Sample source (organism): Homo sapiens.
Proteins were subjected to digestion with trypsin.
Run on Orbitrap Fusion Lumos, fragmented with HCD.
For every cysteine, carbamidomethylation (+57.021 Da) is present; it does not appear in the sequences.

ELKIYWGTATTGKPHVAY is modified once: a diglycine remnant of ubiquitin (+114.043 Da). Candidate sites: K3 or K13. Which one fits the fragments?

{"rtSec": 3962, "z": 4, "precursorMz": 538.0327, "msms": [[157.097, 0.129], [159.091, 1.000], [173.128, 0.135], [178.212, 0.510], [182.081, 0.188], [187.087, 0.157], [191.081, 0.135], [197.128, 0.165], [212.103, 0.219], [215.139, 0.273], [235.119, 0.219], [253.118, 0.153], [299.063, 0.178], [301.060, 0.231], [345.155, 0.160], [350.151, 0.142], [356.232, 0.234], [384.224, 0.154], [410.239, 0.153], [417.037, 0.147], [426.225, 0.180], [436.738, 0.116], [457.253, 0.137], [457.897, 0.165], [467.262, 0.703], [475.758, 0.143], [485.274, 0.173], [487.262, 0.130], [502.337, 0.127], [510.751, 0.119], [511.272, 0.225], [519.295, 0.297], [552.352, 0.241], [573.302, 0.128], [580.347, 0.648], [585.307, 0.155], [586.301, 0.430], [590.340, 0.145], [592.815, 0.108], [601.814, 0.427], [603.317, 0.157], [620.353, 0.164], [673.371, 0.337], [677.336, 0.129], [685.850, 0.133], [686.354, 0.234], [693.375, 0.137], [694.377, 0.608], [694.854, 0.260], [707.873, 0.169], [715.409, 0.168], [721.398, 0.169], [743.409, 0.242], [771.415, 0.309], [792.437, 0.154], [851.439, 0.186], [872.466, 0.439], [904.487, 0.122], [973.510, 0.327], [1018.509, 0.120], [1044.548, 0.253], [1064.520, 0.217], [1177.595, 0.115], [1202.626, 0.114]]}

Site = K3; peptide = ELK(gg)IYWGTATTGKPHVAY. Looking at y12^2 at 601.814, y13^2 at 694.854 and y7 at 771.415, the match is with K3, not with K13.

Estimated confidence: 99%
Peaks accounted for:
* 159.091 = imm W
* 182.081 = y1
* 215.139 = a2
* 235.119 = int(PH)
* 253.118 = y2
* 345.155 = int(WGT)
* 350.151 = int(YW)
* 356.232 = int(LK(gg))
* 384.224 = int(TGKP)
* 436.738 = y8^2
* 467.262 = b3-H2O
* 485.274 = b3
* 487.262 = y9^2
* 519.295 = int(K(gg)IY)
* 573.302 = y11^2
* 580.347 = b4-H2O
* 586.301 = y5
* 592.815 = y12-H2O^2
* 601.814 = y12^2
* 685.850 = y13-H2O^2
* 694.854 = y13^2
* 743.409 = b5-H2O
* 771.415 = y7
* 872.466 = y8
* 973.510 = y9
* 1044.548 = y10
* 1202.626 = y12